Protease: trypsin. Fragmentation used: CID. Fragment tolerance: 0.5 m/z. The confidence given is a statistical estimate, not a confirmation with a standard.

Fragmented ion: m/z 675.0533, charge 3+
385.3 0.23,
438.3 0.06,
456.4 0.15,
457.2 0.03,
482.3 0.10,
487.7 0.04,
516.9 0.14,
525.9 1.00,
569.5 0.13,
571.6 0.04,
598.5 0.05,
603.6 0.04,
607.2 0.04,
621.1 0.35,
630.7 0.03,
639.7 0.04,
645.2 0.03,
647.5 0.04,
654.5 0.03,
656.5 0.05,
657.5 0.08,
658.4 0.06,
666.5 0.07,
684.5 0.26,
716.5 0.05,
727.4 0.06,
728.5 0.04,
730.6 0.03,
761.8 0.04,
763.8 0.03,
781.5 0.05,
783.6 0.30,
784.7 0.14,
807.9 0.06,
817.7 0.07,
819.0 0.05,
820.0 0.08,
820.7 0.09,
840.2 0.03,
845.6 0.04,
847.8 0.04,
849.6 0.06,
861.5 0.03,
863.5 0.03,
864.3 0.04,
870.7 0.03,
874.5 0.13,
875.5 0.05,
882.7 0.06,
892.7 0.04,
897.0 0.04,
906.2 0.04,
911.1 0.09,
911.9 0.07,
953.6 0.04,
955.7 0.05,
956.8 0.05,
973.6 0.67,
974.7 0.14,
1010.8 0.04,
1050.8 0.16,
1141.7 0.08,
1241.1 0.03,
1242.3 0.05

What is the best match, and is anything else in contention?
VILQDFTGVPAVVDLASLR[Label:13C(6)15N(4)]
Assignment confidence: 0.99

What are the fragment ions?
y10 2+ 525.9, b9 973.6, b12 2+ 621.1, y7 783.6, y6 684.5, y3 385.3, y10 1050.8, y4 456.4, b9 isotope 974.7, y10-H2O 2+ 516.9, y5 or b5 569.5, b8 874.5, b18-H2O 2+ 911.1, b16 2+ 820.0, b11 1141.7, b7 817.7, y6-H2O 666.5, y8 882.7, y16 2+ 849.6, b6 716.5, b8 isotope 875.5, y9 953.6, y17 2+ 906.2, y13 2+ 654.5, y4 isotope 457.2

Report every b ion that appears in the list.
b6, b7, b8, b9, b11, b12 and b16.

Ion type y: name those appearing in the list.
y3, y4, y6, y7, y8, y9, y10, y13, y16 and y17.